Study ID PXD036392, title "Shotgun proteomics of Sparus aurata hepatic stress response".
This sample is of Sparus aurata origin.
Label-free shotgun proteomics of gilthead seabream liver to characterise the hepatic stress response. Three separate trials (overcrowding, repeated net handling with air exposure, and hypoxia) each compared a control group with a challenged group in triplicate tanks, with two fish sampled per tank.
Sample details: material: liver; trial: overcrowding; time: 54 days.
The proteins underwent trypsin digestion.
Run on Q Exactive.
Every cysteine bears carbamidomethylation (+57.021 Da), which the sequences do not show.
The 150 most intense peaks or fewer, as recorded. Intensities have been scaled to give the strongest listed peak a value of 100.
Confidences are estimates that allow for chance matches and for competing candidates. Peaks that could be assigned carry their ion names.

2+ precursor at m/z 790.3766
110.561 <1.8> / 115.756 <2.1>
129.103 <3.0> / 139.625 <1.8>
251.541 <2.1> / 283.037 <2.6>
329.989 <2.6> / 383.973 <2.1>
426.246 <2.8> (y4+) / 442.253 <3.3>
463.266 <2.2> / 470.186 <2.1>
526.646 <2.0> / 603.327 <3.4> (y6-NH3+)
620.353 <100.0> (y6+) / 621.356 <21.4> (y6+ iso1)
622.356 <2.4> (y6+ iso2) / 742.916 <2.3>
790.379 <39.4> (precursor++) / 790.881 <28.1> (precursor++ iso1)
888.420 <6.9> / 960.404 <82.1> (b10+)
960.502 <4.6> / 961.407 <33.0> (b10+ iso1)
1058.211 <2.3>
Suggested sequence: SAAESEGGRDPPPGPR
Posterior probability: 0.60